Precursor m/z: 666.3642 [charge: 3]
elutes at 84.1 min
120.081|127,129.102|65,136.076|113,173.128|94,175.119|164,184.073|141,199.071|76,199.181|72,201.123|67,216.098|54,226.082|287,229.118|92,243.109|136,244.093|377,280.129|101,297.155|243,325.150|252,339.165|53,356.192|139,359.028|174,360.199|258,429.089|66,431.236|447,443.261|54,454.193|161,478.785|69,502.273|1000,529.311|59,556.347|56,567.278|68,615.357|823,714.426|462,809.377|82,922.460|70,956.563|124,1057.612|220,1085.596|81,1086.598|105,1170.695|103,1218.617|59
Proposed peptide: ENVELNQLTK(+114.04)VIAAGQR
Probability: 0.99
Close rivals: none
Calculated mass: 1996.0702 Da
Explained intensity: 78%
Bonds covered: 10 of 16
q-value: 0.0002
From protein: Eukaryotic translation initiation factor 3 subunit K (A0A0F7ST64)
Precursor neutral mass: 1996.071 Da
Marked peaks: 175.12 (y1); 201.12 (internal-VE-CO); 216.10 (a2); 226.08 (b2-H2O); 229.12 (internal-VE); 243.11 (internal-NQ); 244.09 (b2); 325.15 (b3-H2O); 356.19 (internal-LNQ); 360.20 (y3); 431.24 (y4); 443.26 (internal-TK(+114.04)V); 454.19 (b4-H2O); 478.79 (y8^2+); 502.27 (y5); 529.31 (y9^2+); 556.35 (internal-LTK(+114.04)V); 567.28 (b5-H2O); 615.36 (y6); 714.43 (y7); 809.38 (b7-H2O); 922.46 (b8-H2O); 956.56 (y8); 1057.61 (y9); 1170.70 (y10)

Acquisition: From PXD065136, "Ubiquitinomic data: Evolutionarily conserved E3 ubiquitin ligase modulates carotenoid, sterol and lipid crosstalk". The sample material stems from Phaffia rhodozyma. Sample conditions: strain: CBS 6938; genotype: wild type; material: cells; time: 12 h culture; extract: K-ε-GG ubiquitin remnant peptide enrichment. The digestion used trypsin. Fragment spectra were generated by HCD and measured on Q Exactive HF-X.